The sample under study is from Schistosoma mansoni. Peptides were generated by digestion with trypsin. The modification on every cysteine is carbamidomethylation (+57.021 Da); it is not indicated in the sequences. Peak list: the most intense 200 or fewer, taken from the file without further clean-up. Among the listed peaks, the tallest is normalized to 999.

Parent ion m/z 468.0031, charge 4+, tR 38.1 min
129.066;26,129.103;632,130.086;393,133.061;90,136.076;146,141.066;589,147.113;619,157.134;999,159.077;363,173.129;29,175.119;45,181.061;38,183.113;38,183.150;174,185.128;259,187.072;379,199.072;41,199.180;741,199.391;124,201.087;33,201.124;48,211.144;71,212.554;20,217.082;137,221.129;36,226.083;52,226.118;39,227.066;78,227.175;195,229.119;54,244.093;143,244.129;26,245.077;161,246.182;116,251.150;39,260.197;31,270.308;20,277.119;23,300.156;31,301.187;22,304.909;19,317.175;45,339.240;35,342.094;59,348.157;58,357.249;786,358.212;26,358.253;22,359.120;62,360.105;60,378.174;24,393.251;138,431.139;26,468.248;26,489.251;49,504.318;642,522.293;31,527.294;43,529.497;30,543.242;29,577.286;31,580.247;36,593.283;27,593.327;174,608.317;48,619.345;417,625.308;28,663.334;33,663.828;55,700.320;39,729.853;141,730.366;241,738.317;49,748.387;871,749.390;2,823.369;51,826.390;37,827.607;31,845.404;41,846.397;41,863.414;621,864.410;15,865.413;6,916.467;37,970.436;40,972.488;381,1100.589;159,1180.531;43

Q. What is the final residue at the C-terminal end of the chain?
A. That is lysine (K).

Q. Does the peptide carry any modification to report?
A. Modifications to report: none.

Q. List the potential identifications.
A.
- LLAIDQDKGGHQAEFVK (confidence 99%)

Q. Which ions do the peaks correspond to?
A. 199.180 is a2; 129.103 is y1-H2O; 147.113 is y1; 130.086 is y1-NH3; 972.488 is y9; 730.366 is b14-NH3++; 227.175 is b2; 593.327 is y5; 1100.589 is y10; 729.853 is y13++; 393.251 is y3; 246.182 is y2; 359.120 is internal-DQD; 348.157 is internal-AEF; 663.828 is y12-NH3++; 608.317 is y11++; 663.334 is y12-H2O++; 300.156 is internal-AID; 522.293 is y4
Another precursor seems to contribute: ADEDFPIK (2+, m/z 467.73): 187.072 is b2; 260.197 is y2; 357.249 is y3; 431.139 is b4; 504.318 is y4; 619.345 is y5; 748.387 is y6; 863.414 is y7